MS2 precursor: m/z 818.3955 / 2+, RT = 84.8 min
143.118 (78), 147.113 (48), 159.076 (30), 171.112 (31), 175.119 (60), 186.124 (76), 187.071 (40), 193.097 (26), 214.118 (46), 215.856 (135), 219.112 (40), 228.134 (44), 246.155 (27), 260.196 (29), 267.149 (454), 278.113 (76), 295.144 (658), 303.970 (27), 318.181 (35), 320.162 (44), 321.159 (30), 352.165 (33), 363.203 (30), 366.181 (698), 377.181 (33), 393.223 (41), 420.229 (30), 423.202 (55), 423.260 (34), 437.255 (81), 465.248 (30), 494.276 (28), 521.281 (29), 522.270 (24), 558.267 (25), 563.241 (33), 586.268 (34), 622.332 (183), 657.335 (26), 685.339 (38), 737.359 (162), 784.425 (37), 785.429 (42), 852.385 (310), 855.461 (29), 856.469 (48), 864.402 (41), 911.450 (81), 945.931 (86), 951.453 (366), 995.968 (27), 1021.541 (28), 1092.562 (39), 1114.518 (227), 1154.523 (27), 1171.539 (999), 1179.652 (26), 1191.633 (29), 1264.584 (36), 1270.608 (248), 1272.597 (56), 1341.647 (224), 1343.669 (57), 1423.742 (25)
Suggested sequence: FFAVGYVDDTQFAR
Confidence: high
Formula: C77H106N18O22
Intensity explained: 77%
Observed mass: 1634.776 Da
Assigned peaks:
- internal-AV-CO, 143.118
- internal-AV, 171.112
- y1, 175.119
- internal-FA, 219.112
- internal-AVG, 228.134
- y2, 246.155
- a2, 267.149
- b2, 295.144
- internal-FAV, 318.181
- internal-VGY, 320.162
- b3, 366.181
- internal-TQF, 377.181
- y3, 393.223
- a4, 437.255
- b4, 465.248
- a5, 494.276
- y4, 521.281
- b5, 522.270
- y10^2+, 586.268
- y5, 622.332
- b6, 685.339
- y6, 737.359
- y7, 852.385
- y8, 951.453
- y9, 1114.518
- y10, 1171.539
- y11, 1270.608
- y12, 1341.647

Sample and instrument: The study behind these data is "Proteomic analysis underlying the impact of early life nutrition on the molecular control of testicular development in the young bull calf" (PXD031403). The sample was sourced from Bos taurus. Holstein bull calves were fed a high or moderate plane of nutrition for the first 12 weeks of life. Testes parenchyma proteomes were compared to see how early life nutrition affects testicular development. Sample details: material: testes parenchyma. The digesting enzyme was trypsin. Fragmentation was carried out by HCD, with Q Exactive as the instrument.